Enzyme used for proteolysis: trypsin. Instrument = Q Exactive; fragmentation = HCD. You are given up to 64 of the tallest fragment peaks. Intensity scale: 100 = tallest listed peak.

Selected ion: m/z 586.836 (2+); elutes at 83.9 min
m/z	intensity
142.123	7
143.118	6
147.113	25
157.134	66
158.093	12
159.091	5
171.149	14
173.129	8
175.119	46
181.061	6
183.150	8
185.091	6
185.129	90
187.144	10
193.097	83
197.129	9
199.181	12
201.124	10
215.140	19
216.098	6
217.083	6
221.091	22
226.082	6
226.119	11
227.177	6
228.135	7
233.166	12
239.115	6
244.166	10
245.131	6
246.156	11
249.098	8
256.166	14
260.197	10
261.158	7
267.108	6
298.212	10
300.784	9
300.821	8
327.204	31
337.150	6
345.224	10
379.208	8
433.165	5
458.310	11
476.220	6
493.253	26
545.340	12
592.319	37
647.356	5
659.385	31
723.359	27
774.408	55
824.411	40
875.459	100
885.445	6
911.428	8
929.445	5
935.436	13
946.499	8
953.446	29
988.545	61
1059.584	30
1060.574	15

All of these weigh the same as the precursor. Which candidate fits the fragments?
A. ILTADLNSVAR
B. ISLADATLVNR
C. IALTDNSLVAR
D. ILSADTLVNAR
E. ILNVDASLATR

C, i.e. IALTDNSLVAR. Count the b and y ions that match: 8 for A, 3 for B, 12 for C, 5 for D and 4 for E.

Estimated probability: 99%
Annotated peaks: 157.13 a2, 158.09 y1-NH3, 173.13 internal SL-CO, 175.12 y1, 185.13 b2, 187.14 internal LT-CO, 197.13 internal LT-H2O, 201.12 internal SL, 215.14 internal LT, 217.08 internal TD, 246.16 y2, 298.21 b3, 345.22 y3, 458.31 y4, 545.34 y5, 659.39 y6, 774.41 y7, 875.46 y8, 988.55 y9, 1059.58 y10
Likely co-fragmented peptide: GYETMVNFGR, charge 2, m/z 587.27; its peaks: 221.09 b2, 379.21 y3, 493.25 y4, 592.32 y5, 723.36 y6, 824.41 y7, 953.45 y8